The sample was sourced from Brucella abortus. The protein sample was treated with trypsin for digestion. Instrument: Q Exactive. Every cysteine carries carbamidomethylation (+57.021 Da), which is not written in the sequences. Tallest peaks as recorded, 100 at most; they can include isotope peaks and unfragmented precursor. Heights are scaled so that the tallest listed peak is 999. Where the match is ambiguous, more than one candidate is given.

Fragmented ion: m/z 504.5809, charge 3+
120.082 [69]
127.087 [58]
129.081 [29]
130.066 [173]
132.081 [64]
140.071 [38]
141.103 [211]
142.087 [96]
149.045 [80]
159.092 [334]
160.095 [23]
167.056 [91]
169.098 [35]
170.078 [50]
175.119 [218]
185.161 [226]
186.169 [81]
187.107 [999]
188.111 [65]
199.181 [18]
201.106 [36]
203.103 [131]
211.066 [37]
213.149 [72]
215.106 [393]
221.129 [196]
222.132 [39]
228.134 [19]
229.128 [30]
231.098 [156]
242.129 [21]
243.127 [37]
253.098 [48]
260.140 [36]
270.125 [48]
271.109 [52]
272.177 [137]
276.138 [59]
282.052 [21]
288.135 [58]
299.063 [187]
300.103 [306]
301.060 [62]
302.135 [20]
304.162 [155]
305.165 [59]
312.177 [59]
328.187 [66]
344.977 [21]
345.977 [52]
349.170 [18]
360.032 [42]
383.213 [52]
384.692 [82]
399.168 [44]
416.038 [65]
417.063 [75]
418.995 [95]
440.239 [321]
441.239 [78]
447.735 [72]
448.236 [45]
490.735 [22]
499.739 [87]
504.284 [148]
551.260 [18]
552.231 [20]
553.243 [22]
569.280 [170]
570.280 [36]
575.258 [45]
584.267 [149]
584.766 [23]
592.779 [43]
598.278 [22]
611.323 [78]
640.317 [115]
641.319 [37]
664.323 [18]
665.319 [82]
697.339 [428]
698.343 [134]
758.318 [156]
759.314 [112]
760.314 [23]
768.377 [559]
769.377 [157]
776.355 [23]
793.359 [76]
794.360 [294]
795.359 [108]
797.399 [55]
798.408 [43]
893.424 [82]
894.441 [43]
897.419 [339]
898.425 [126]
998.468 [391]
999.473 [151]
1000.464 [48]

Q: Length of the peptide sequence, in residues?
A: Number of residues: 14.

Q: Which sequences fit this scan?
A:
  DVIWTEAGAEGAHR [0.99]

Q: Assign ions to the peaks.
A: 159.092 W immonium | 160.095 W immonium iso1 | 175.119 y1 | 187.107 a2 | 188.111 a2 iso1 | 203.103 TE-CO internal | 215.106 b2 | 231.098 TE internal | 260.140 WT-CO internal | 270.125 WT-H2O internal | 276.138 y5-H2O++ | 288.135 WT internal | 302.135 TEA internal | 312.177 y2 | 328.187 b3 | 349.170 y7++ | 383.213 y3 | 384.692 y8++ | 440.239 y4 | 441.239 y4 iso1 | 490.735 y10-H2O++ | 499.739 y10++ | 569.280 y5 | 570.280 y5 iso1 | 584.267 y11-NH3++ | 584.766 y11-NH3++ iso1 | 592.779 y11++ | 640.317 y6 | 641.319 y6 iso1 | 697.339 y7 | 698.343 y7 iso1 | 768.377 y8 | 769.377 y8 iso1 | 897.419 y9 | 898.425 y9 iso1 | 998.468 y10 | 999.473 y10 iso1

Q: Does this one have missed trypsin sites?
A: Missed cleavages: none.

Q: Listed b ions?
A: b2 and b3.

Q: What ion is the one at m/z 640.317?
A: Identity of m/z 640.317: y6 - the last 6 residues (AEGAHR), charge 1+.